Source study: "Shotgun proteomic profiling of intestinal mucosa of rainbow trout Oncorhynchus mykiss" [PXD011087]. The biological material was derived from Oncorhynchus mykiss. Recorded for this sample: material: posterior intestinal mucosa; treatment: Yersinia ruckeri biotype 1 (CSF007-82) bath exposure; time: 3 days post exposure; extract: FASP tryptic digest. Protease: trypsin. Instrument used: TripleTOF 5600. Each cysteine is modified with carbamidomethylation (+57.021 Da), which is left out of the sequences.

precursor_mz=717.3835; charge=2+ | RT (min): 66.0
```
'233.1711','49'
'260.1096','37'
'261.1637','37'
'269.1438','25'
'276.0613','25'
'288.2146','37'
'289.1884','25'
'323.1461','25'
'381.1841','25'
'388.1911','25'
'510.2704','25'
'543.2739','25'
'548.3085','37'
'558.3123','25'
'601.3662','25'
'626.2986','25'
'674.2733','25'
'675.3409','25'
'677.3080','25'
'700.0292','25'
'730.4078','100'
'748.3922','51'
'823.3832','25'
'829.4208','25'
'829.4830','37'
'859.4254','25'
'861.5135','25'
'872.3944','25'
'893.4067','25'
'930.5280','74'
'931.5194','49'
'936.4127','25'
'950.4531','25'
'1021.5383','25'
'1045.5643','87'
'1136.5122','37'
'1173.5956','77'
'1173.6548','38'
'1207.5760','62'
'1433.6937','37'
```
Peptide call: FLQDTVEEIALR [secure, 99%]
Molecular formula: C64H104N16O21; Theoretical neutral mass: 1432.7562 Da; Precursor mass error: -2.6 ppm; Matched intensity: 30%; Cleavages seen: 6 of 11; Measured neutral mass: 1432.752 Da; Stretches of unproven order: F1-L2, E8-R12
Annotation:
261.1637 → b2
601.3662 → y5
730.4078 → y6
829.4830 → y7
930.5280 → y8
1045.5643 → y9
1173.5956 → y10